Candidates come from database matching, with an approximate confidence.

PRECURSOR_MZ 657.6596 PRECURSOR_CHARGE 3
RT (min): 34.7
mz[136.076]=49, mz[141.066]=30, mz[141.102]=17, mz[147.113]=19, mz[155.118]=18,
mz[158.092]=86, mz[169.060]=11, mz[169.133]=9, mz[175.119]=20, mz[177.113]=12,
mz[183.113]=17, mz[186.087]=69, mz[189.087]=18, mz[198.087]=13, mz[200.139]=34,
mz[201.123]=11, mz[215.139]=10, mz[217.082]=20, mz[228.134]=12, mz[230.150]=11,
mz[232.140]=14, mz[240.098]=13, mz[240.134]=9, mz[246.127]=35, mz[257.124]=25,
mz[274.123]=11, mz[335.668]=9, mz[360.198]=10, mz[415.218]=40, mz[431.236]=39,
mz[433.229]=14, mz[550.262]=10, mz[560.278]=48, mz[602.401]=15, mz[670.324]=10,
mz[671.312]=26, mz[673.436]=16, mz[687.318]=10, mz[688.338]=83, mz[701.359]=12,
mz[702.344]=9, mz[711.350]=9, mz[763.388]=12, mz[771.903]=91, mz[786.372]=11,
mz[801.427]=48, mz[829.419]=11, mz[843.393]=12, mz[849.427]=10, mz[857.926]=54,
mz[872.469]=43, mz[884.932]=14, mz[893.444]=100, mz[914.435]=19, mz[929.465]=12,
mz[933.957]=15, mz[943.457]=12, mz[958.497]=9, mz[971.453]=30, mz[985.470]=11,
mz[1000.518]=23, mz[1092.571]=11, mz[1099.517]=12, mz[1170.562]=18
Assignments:
y1 +R	175.12
y2 +G	232.14
y3 +Q	360.20
y4 +A	431.24
y5 +E	560.28
y6 +Q	688.34
y7 +L	801.43
y9 +QA	1000.52
y14²⁺	771.90
y15²⁺ +D	829.42
y16²⁺ +G	857.93
y17²⁺ +A	893.44
b2 +NA	186.09
b3 +A	257.12
b10	971.45
b11 +Q	1099.52
b11²⁺	550.26
b12 +A	1170.56
y6-H2O	670.32
y6-NH3	671.31
y6-H2O²⁺	335.67
y14-NH3²⁺	763.39
y17-NH3²⁺	884.93
b2-NH3	169.06
b3-NH3	240.10
a2	158.09
a10	943.46
internal DT-CO	189.09
internal VQ-CO	200.14
internal DT	217.08
internal VQ	228.13
Match: NAAGDTRDAVQALQEAQGR, near certain
Mods: none
Chemical formula: C78H131N29O31
Theoretical neutral mass: 1969.9566 Da
Share of listed intensity explained: 64%
Backbone bonds with an ion: 13 of 18
Protein's organism: Homo sapiens
Precursor neutral mass: 1969.957 Da
Stretches of unproven order: N1-A2, T6-V10

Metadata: Source organism: Homo sapiens. The sample: strain: primary adipose-derived stem cells; medium: StemPro E8 serum- and albumin-free medium; time: 24 h preconditioning; method: nanoUPLC C18 reversed phase, Q Exactive Plus, positive mode, label-free. Protein digestion was performed with trypsin. The peptide ions were fragmented by HCD.